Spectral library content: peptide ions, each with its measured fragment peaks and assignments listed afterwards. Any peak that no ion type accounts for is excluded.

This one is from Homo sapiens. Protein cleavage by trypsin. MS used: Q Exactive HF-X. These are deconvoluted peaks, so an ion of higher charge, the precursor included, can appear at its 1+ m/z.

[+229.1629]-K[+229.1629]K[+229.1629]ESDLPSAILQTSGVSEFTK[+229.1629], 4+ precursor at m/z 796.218
    101.071 5 = Imm-Q
    102.055 1 = Imm-E
    120.081 4 = Imm-F
    167.082 1 = int. PS-H2O
    171.077 3 = int. TS-H2O
    185.093 1 = int. PS
    189.087 3 = int. TS
    212.103 3 = int. QT-H2O
    217.082 3 = int. ES
    228.098 2 = int. TSG-H2O
    230.114 2 = int. QT
    230.171 14 = intact tag
    242.150 4 = int. LQ
    244.130 1 = int. SGV
    246.109 1 = int. TSG
    256.130 2 = int. PSA
    369.214 1 = int. LPSA
    376.277 19 = y1
    477.325 21 = y2
    735.425 2 = y4-H2O
    753.437 8 = y4
    840.469 25 = y5
    939.537 3 = y6
    996.560 6 = y7
    1073.731 3 = b3
    1083.591 5 = y8
    1184.639 3 = y9
    1275.791 52 = b5
    1360.882 1 = a6
    1388.875 24 = b6
    1485.930 5 = b7
    1544.966 4 = a8
    1554.950 12 = b8-H2O
    1572.962 32 = b8
    1616.003 22 = a9
    1625.987 25 = b9-H2O
    1643.999 100 = b9
    1729.088 10 = a10
    1739.075 2 = b10-H2O
    1757.083 64 = b10
    1842.173 1 = a11
    1870.166 41 = b11
    1998.228 11 = b12
    2099.274 1 = b13
    2225.312 2 = b15-H2O
    2243.331 1 = b15
Est. probability: 99%

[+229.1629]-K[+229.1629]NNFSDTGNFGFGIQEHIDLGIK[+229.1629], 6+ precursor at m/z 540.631
    101.071 5 = Imm-Q
    102.055 4 = Imm-E
    110.072 12 = Imm-H
    120.081 89 = Imm-F
    177.103 9 = int. FG-CO
    205.098 3 = int. FG
    230.171 24 = intact tag
    262.120 10 = int. NF
    267.110 4 = int. EH
    366.178 4 = int. HID
    376.277 100 = y1
    395.168 3 = int. QEH
    489.361 8 = y2
    546.383 8 = y3
    659.467 4 = y4
    701.473 3 = b2
    774.495 5 = y5
    787.521 6 = a3
    815.517 25 = b3
    887.580 3 = y6
    934.590 10 = a4
    962.585 12 = b4
    1049.617 9 = b5
    1146.625 3 = b6-H2O
    1164.645 46 = b6
    1265.693 13 = b7
    1304.704 4 = b8-H2O
    1322.715 23 = b8
    1408.762 8 = a9
    1418.741 7 = b9-H2O
    1436.759 41 = b9
    1583.827 4 = b10
    1623.823 13 = b11-NH3
    1640.849 10 = b11
    1827.917 3 = b13-NH3
Est. probability: 99%

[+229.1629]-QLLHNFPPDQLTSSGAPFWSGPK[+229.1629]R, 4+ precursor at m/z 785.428
    101.071 7 = Imm-Q
    110.072 58 = Imm-H
    120.081 38 = Imm-F
    159.092 15 = Imm-W
    175.120 18 = y1
    230.171 65 = intact tag
    310.141 19 = int. PPD
    341.147 25 = int. PDQ
    358.230 18 = b1
    438.200 13 = int. PPDQ
    471.316 39 = b2
    584.399 53 = b3
    693.463 17 = a4
    721.458 66 = b4
    807.506 10 = a5
    835.501 100 = b5
    954.576 24 = a6
    982.572 31 = b6
    1203.688 42 = y8
    1331.746 15 = y10
    1418.777 18 = y11
    1505.810 28 = y12
    1606.859 40 = y13
    1719.943 14 = y14
    1830.978 10 = y15-NH3
    1848.002 11 = y15
    2060.083 18 = y17
    2157.136 58 = y18
Est. probability: 99%

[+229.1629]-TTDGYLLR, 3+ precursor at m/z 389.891
    112.087 3 = Imm-R-NH3
    136.076 100 = Imm-Y
    157.109 2 = y1-H2O
    158.093 10 = y1-NH3
    175.119 56 = y1
    193.098 10 = int. GY-CO
    199.181 10 = int. LL-CO
    221.092 3 = int. GY
    227.176 4 = int. LL
    230.171 24 = intact tag
    271.177 14 = y2-NH3
    288.204 52 = y2
    303.224 6 = a1
    331.219 17 = b1
    384.262 4 = y3-NH3
    401.288 57 = y3
    404.272 8 = a2
    414.256 16 = b2-H2O
    432.266 16 = b2
    529.284 3 = b3-H2O
    547.294 41 = b3
    564.352 6 = y4
    586.305 4 = b4-H2O
    604.315 32 = b4
    621.373 6 = y5
    739.384 7 = a5
    749.369 2 = b5-H2O
    767.380 3 = b5
Est. probability: 99%